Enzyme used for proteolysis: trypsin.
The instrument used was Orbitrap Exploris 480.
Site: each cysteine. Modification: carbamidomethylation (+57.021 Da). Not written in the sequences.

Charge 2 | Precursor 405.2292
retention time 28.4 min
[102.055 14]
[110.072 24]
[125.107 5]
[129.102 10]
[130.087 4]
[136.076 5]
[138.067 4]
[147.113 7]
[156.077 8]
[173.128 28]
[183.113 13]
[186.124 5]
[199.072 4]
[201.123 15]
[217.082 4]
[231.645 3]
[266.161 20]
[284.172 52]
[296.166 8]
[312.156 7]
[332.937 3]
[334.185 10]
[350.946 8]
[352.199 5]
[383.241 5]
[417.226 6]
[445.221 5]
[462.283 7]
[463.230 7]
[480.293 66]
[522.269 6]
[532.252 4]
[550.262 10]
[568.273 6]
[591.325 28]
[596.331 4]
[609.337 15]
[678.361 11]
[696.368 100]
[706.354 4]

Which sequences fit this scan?
1. LSEPVHK (0.99)

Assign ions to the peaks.
| m/z | ion |
|---|---|
| 147.11 | y1 +K |
| 284.17 | y2 +H |
| 383.24 | y3 +V |
| 480.29 | y4 +P |
| 609.34 | y5 +E |
| 696.37 | y6 +S |
| 201.12 | b2 +LS |
| 129.10 | y1-H2O |
| 130.09 | y1-NH3 |
| 266.16 | y2-H2O |
| 462.28 | y4-H2O |
| 591.33 | y5-H2O |
| 296.17 | y5-H2O^2+ |
| 678.36 | y6-H2O |
| 183.11 | b2-H2O |
| 312.16 | b3-H2O |
| 173.13 | a2 |
| 199.07 | int. SE-H2O |
| 217.08 | int. SE |
| 334.19 | int. PVH |
| 463.23 | int. EPVH |
| 102.06 | imm E |
| 110.07 | imm H |

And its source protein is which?
Non-selective voltage-gated ion channel 1 (POR1, P04840), residues 268 to 274.

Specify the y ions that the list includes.
y1, y2, y3, y4, y5 and y6.